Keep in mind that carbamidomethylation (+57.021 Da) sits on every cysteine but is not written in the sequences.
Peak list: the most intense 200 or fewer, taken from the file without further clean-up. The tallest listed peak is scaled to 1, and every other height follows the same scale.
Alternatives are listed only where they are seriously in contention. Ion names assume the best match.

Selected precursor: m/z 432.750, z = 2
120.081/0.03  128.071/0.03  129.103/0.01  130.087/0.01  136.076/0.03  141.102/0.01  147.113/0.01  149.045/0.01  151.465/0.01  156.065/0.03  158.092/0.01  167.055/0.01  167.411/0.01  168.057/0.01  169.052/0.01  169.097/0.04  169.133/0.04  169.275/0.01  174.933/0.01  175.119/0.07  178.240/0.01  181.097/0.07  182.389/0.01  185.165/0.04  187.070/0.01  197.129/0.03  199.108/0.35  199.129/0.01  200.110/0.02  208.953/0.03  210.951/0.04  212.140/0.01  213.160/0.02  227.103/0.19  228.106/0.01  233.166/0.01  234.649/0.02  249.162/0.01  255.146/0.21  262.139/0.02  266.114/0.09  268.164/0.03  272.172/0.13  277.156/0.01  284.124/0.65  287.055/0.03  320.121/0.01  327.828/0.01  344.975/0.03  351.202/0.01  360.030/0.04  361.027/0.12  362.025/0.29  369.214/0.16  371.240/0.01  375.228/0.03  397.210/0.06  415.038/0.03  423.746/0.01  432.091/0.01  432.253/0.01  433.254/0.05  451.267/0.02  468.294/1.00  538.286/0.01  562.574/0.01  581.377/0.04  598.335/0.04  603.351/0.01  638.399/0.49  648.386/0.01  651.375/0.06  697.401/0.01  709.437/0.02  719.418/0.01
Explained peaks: 175.119 y(1)+, 272.172 y(2)+, 371.240 y(3)+, 468.294 y(4)+, 234.649 y(4)++, 581.377 y(5)+, 169.097 b(2)+, 284.124 b(3)+, 397.210 b(4)+, 158.092 y(1)-NH3+, 255.146 y(2)-NH3+, 451.267 y(4)-NH3+, 266.114 b(3)-H2O+, 141.102 a(2)+, 369.214 a(4)+, 423.746 precursor-H2O++, 169.133 internal-PV-CO, 187.070 internal-AD, 197.129 internal-PV
Plausible peptides:
  PADLPVPR (prob. 0.99)
Chemical formula: C39H65N11O11
Calculated mass: 863.4865 Da
Matched intensity: 52%
Backbone bonds with an ion: 6 of 7
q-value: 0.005
Neutral mass: 863.485 Da
Termini: one end was not made by the enzyme

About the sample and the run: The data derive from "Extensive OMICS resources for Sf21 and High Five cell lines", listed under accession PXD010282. The study covers Spodoptera frugiperda and Trichoplusia ni. Recorded for this sample: strain: High Five; material: cells; extract: tryptic peptides, high pH reversed-phase prefractionated; method: MaxQuant Andromeda peak list, HCD FTMS. Digestion enzyme: trypsin. Charge deconvolution was applied to those fragments whose charge was readable.